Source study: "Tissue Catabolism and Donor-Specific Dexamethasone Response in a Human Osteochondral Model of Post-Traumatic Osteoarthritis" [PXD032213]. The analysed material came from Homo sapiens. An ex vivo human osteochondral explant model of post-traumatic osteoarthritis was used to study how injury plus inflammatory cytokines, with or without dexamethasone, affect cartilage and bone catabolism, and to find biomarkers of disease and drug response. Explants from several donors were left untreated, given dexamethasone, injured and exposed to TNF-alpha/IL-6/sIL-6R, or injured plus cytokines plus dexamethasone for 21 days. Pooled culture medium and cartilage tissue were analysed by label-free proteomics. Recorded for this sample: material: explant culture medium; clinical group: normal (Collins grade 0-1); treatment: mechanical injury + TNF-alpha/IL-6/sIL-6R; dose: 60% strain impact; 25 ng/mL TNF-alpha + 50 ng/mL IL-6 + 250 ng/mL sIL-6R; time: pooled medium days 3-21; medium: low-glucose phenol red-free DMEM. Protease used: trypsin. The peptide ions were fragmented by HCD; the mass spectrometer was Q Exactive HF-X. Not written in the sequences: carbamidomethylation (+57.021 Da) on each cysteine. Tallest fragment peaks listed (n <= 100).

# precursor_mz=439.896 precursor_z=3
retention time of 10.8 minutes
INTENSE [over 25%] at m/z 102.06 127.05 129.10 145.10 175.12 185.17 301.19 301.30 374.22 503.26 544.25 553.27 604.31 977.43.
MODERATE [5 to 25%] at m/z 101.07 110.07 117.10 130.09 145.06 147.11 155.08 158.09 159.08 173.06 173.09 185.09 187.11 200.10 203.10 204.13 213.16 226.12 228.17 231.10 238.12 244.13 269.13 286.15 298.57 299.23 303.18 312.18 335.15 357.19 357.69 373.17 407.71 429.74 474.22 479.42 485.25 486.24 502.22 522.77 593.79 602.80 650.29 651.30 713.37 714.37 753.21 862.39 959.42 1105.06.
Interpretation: LVKDEETEAQR
Confidence: 99%
Mods: none | Formula: C54H92N16O22 | Theoretical neutral mass: 1316.6572 Da | Explained intensity: 57% | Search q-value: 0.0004 | Source protein: Isoform 2 of Chordin-like protein 2 (CHRDL2, Q6WN34-2) | Position in protein: 371-381 | Measured neutral mass: 1316.666 Da | Order not fixed by the main ion series: none
Annotation: 101.07 immonium Q | 102.06 immonium E | 158.09 y(1)-NH3 | 175.12 y(1) | 185.17 a(2) | 200.10 int AQ | 203.10 int ET-CO | 213.16 b(2) | 228.17 int VK | 231.10 int ET | 244.13 int KD | 286.15 y(2)-NH3 | 303.18 y(2) | 357.19 y(3)-NH3 | 357.69 b(6)^2 | 373.17 int KDE | 374.22 y(3) | 485.25 y(4)-H2O | 486.24 y(4)-NH3 | 502.22 int KDEE | 503.26 y(4) | 544.25 y(9)-H2O^2 | 553.27 y(9)^2 | 593.79 y(10)-H2O^2 | 602.80 y(10)^2 | 604.31 y(5) | 714.37 b(6) | 862.39 y(7) | 959.42 y(8)-H2O | 977.43 y(8)